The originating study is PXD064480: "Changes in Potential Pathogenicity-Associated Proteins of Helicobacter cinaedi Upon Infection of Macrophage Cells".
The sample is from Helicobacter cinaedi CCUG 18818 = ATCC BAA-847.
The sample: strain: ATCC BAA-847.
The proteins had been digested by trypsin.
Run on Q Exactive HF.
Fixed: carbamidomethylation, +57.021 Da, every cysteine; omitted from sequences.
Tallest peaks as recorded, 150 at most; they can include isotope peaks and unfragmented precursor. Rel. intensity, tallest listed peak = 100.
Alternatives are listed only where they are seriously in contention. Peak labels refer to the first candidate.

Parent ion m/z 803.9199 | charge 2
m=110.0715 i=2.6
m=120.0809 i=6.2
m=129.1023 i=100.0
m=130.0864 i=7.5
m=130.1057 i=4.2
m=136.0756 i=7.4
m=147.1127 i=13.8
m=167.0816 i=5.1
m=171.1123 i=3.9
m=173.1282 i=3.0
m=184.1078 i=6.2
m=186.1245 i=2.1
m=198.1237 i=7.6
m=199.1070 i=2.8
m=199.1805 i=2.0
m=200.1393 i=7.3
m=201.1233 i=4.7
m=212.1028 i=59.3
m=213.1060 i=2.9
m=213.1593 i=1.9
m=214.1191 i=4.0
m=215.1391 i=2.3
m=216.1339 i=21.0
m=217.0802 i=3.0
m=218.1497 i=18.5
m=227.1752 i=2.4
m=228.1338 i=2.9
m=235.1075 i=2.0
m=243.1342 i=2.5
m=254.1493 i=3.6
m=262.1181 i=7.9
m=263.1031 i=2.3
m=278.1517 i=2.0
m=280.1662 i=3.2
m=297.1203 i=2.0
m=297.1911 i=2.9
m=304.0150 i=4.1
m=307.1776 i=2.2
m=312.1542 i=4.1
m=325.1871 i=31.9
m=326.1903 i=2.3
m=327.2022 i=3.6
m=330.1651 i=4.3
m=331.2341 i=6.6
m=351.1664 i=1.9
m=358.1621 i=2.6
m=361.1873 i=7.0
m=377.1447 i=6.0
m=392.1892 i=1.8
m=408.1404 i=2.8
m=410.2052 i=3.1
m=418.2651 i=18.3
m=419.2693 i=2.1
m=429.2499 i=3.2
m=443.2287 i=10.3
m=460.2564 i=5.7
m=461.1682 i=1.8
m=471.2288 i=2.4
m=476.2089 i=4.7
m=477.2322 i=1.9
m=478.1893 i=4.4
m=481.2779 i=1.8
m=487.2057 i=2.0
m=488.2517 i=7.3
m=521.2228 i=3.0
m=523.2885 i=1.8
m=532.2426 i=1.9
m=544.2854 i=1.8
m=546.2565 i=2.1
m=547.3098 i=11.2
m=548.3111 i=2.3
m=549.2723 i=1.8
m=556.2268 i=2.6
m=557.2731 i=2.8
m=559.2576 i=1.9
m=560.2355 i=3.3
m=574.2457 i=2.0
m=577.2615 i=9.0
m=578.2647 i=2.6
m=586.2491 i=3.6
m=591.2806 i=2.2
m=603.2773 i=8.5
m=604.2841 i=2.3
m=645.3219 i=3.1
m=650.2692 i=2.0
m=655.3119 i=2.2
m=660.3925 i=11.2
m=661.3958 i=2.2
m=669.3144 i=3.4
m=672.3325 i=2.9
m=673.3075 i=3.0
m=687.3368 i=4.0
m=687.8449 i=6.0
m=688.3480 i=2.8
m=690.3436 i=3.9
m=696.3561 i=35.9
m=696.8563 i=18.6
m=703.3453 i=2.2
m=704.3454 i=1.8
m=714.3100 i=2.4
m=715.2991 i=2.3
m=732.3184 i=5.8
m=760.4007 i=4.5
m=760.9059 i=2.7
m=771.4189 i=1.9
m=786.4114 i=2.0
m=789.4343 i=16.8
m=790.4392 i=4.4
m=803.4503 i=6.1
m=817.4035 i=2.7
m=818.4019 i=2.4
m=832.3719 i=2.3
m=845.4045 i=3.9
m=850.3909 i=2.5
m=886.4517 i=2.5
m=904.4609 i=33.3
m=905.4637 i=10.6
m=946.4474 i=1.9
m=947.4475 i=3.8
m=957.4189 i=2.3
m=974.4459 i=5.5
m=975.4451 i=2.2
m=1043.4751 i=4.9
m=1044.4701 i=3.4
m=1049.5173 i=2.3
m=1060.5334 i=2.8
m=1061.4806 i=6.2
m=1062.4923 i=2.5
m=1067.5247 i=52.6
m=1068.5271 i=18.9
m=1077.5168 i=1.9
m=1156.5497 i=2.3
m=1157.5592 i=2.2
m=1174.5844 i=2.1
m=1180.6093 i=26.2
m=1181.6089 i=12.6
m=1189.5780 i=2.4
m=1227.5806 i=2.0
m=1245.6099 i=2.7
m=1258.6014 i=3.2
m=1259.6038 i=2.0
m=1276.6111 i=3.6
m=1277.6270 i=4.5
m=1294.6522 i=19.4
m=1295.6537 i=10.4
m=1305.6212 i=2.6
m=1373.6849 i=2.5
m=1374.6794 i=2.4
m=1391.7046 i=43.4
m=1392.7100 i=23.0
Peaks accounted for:
- 147.1127: y1
- 218.1497: y2
- 331.2341: y3
- 418.2651: y4
- 547.3098: y5
- 660.3925: y6
- 789.4343: y7
- 904.4609: y8
- 1067.5247: y9
- 1180.6093: y10
- 1294.6522: y11
- 1391.7046: y12
- 696.3561: y12++
- 760.4007: y13++
- 216.1339: b2
- 947.4475: b8
- 1060.5334: b9
- 1189.5780: b10
- 1276.6111: b11
- 129.1023: y1-H2O
- 130.0864: y1-NH3
- 200.1393: y2-H2O
- 201.1233: y2-NH3
- 771.4189: y7-H2O
- 886.4517: y8-H2O
- 1049.5173: y9-H2O
- 1277.6270: y11-NH3
- 1373.6849: y12-H2O
- 687.8449: y12-NH3++
- 198.1237: b2-H2O
- 199.1070: b2-NH3
- 410.2052: b4-NH3
- 523.2885: b5-NH3
- 1258.6014: b11-H2O
- 184.1078: PN-CO internal
- 212.1028: PN internal
- 215.1391: EL-CO internal
- 217.0802: ES internal
- 228.1338: NL internal
- 243.1342: EL internal
- 312.1542: LES-H2O internal
- 325.1871: PNL internal
- 330.1651: LES internal
- 358.1621: DEL internal
- 408.1404: YDE internal
- 487.2057: DELE internal
- 488.2517: PNLY internal
- 521.2228: LYDE internal
- 603.2773: PNLYD internal
- 732.3184: PNLYDE internal
- 136.0756: imm. Y
- 130.1057: y1-H2O M+1
- 213.1060: PN internal M+1
- 326.1903: PNL internal M+1
- 419.2693: y4 M+1
- 548.3111: y5 M+1
- 604.2841: PNLYD internal M+1
- 661.3958: y6 M+1
- 688.3480: y12-NH3++ M+1
- 696.8563: y12++ M+1
- 760.9059: y13++ M+1
- 790.4392: y7 M+1
- 905.4637: y8 M+1
- 1068.5271: y9 M+1
- 1181.6089: y10 M+1
- 1259.6038: b11-H2O M+1
- 1295.6537: y11 M+1
- 1374.6794: y12-H2O M+1
- 1392.7100: y12 M+1
Peptide: SKPNLYDELESLAK
Estimated probability: 99%
Modifications: none | Monoisotopic mass: 1605.8250 Da | Bonds covered: 13 of 13 | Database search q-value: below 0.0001 | From protein: Glutamate-1-semialdehyde 2,1-aminomutase (hemL, A0AAI8MPN9) | Species: Helicobacter cinaedi | Precursor neutral mass: 1605.825 Da | Order not shown by the fragments: none